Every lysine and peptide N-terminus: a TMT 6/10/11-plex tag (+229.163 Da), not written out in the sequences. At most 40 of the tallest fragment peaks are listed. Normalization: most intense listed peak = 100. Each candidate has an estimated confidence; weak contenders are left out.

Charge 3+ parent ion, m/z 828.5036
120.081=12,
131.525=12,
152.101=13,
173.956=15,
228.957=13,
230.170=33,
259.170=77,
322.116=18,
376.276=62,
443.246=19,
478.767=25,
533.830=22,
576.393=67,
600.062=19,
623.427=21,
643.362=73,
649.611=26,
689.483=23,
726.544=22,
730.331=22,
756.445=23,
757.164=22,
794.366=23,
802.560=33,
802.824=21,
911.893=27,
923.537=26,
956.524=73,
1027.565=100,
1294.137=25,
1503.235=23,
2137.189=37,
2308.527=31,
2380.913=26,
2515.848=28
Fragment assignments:
tag ion 230.170
y1 376.276
y3 576.393
b4 643.362
y4 689.483
b5 756.445
y5 802.560
b7 956.524
b8 1027.565
Best match: EGQVLEAAIQAAATVIISLK, highly likely, 90%
PTMs: only the fixed ones; Mass error: +4.6 ppm; Matched intensity: 44%; Neutral mass: 2482.489 Da

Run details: Sample organism: Arabidopsis thaliana. The sample: material: leaf thylakoid membrane; extract: phosphopeptides (Fe3+-NTA IMAC enrichment); fraction: 03. Peptides were produced with trypsin as the protease. The instrument in this experiment was Q Exactive.